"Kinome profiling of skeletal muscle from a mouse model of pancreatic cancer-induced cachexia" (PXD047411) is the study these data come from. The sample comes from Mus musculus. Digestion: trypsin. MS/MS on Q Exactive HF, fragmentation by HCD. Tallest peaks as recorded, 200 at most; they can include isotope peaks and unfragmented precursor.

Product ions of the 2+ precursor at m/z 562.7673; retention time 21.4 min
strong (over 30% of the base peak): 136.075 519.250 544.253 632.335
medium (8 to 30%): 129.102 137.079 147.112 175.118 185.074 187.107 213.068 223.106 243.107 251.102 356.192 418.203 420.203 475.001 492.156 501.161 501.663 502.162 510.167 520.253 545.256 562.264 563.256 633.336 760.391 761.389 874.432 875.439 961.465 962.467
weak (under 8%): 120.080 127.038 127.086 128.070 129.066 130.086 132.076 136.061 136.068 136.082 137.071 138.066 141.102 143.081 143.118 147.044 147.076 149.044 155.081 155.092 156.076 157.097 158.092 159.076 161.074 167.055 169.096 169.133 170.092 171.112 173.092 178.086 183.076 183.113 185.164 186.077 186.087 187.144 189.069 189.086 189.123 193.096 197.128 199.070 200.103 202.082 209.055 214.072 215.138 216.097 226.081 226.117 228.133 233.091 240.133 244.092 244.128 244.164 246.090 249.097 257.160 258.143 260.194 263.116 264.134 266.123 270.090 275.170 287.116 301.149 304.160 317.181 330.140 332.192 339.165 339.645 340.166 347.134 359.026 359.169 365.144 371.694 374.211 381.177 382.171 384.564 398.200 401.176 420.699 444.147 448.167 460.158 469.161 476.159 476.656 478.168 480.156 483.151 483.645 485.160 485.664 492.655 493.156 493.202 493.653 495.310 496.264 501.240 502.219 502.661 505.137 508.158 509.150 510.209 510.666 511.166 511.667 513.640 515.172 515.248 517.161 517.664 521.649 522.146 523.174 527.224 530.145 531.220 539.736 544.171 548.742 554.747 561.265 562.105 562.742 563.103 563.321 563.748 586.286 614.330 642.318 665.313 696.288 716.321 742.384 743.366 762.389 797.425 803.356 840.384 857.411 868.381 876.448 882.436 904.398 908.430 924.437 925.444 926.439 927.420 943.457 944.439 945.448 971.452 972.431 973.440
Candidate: YSNQITNER
Estimated probability: 99%
PTMs: none | Bonds covered: 8 of 8 | Protein match: Nebulin-related-anchoring protein (Nrap, Q80XB4) | Position in protein: 1224-1232 | Taxon: Mus musculus
Marked peaks: y1 at 175.118 | y2 at 304.160 | y3 at 418.203 | y4 at 519.250 | y5 at 632.335 | y6 at 760.391 | y7 at 874.432 | y8 at 961.465 | b2 at 251.102 | b3 at 365.144 | b4 at 493.202 | y1-17 at 158.092 | y3-17 at 401.176 | y4-18 at 501.240 | y4-17 at 502.219 | y6-18 at 742.384 | y6-17 at 743.366 | y6-18^2 at 371.694 | y7-17 at 857.411 | y8-18 at 943.457 | y8-17 at 944.439 | b2-18 at 233.091 | b3-18 at 347.134 | a2 at 223.106 | int(IT-28) at 187.144 | int(IT-18) at 197.128 | int(SN) at 202.082 | int(IT) at 215.138 | int(TN) at 216.097 | int(NE-18) at 226.081 | int(NQ) at 243.107 | int(NE) at 244.092 | int(SNQ) at 330.140 | int(NQI) at 356.192 | immonium Y at 136.075 | immonium Y+i at 137.079 | y4+i at 520.253 | y5+i at 633.336 | y6+i at 761.389 | y6+2i at 762.389 | y7+i at 875.439 | y7+2i at 876.448 | y8-17+i at 945.448 | y8+i at 962.467